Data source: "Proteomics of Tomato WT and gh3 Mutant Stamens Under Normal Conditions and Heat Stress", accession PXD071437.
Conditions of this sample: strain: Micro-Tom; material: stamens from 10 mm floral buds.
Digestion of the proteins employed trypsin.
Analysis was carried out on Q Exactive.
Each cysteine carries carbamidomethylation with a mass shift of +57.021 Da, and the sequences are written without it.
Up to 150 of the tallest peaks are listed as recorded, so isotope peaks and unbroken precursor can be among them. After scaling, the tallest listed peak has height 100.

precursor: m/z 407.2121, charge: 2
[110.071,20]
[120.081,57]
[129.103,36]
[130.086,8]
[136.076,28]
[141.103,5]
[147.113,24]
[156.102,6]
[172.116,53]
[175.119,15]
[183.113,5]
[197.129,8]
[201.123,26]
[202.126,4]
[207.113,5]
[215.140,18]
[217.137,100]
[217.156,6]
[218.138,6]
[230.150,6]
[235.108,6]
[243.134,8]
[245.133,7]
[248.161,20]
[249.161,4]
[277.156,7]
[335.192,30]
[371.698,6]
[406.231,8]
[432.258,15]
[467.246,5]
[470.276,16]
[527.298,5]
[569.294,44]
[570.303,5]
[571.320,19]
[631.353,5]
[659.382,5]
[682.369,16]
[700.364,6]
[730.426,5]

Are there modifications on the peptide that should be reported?
No, none.

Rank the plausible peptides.
MIYASTK, probability 98%

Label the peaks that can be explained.
y1 at 147.113, y2 at 248.161, y3 at 335.192, y5 at 569.294, y6 at 682.369, b2 at 245.133, y1-H2O at 129.103, y1-NH3 at 130.086, y2-H2O at 230.150, a2 at 217.137, int YA-CO at 207.113, int YA at 235.108, int IY-CO at 249.161, int IY at 277.156, immonium Y at 136.076, a2 isotope at 218.138, y5 isotope at 570.303

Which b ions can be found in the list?
b2.

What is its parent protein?
ADF-H domain-containing protein (LOC101264752, A0A3Q7HZN7), residues 101 to 107.

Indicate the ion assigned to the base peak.
Peak at m/z 217.137, assigned a2: the first 2 residues (MI), charge 1+, minus CO.

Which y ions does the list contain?
y1, y2, y3, y5 and y6.